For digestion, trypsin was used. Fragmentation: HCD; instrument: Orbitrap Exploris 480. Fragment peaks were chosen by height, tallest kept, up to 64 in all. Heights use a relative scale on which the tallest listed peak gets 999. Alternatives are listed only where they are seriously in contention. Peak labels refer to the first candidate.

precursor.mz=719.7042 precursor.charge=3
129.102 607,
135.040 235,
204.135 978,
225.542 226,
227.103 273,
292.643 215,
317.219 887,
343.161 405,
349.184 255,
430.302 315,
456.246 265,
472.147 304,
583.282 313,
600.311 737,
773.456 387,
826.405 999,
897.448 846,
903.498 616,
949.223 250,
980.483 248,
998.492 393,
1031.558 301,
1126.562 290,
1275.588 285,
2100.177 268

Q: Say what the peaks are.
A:
  826.405 b7
  204.135 y2
  317.219 y3
  897.448 b8
  600.311 b5
  903.498 y8
  129.102 y1-H2O
  343.161 int NDL
  998.492 b9
  430.302 y4
  583.282 b5-NH3
  1031.558 y9
  227.103 int PE
  456.246 int NDLI
  349.184 b6(2+)
  980.483 b9-H2O

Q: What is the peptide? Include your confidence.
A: LTRDNPEATQQMNDLIIGK (99%)

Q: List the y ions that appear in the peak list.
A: y2, y3, y4, y8 and y9.

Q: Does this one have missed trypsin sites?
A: The chain stayed uncut after R3, which makes 1.

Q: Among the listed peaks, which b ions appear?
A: b5, b6, b7, b8 and b9.